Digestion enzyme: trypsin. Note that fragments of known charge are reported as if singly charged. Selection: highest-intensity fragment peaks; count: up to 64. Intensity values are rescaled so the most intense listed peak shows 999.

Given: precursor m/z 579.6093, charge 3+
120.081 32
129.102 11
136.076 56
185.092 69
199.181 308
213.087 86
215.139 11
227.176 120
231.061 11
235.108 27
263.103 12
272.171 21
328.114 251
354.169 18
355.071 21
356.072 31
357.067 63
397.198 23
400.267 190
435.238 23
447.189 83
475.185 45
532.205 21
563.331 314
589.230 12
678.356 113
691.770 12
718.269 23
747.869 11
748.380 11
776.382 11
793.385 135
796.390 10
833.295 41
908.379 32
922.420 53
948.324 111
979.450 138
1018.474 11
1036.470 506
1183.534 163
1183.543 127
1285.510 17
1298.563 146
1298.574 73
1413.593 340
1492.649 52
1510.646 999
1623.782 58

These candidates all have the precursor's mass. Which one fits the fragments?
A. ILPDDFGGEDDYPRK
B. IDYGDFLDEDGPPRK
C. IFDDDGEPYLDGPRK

A: ILPDDFGGEDDYPRK. For the b and y ions, the match counts are 13 for A, 1 for B and 1 for C.

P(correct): 99%
Peak assignments: F immonium at 120.081; y1-H2O at 129.102; Y immonium at 136.076; PD-CO internal at 185.092; a2 at 199.181; PD internal at 213.087; b2 at 227.176; DD internal at 231.061; DF-CO internal at 235.108; DF internal at 263.103; PDD internal at 328.114; y6++ at 397.198; y3 at 400.267; PDDF internal at 475.185; PDDFG internal at 532.205; y4 at 563.331; PDDFGG internal at 589.230; y5 at 678.356; y6 at 793.385; y7 at 922.420; y8 at 979.450; y9 at 1036.470; y10 at 1183.534; y11 at 1298.563; y12 at 1413.593; y13-H2O at 1492.649; y13 at 1510.646